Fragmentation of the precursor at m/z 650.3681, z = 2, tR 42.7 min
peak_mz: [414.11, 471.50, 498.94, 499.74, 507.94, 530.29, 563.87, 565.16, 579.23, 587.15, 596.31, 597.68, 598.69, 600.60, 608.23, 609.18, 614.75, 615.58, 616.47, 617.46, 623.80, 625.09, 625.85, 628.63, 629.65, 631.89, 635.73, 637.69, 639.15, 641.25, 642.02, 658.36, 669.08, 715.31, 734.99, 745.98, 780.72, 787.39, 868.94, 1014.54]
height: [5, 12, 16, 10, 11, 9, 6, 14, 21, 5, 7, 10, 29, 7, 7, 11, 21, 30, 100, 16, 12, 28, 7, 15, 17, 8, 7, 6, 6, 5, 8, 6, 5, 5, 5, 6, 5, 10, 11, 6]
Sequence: (+57.02)-LDQVEKELLR
Conf.: 0.85
Modifications: carbamidomethylation on the N-terminus | Molecular formula: C56H98N16O19 | Matched intensity: 17% | Backbone bonds with an ion: 6 of 9 | Neutral mass: 1298.722 Da | Order not fixed by the main ion series: E7-R10
Assigned peaks: b5-NH3+ = 625.09, y9++ = 565.16, y8++ = 507.94, y6+ = 787.39, y4+ = 530.29, y5+ = 658.36, y8+ = 1014.54, b3+ = 414.11

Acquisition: Recorded for this sample: material: liver. Protease: trypsin. The data were collected using CID fragmentation. MS2 resolution: low (0.5 m/z tolerance).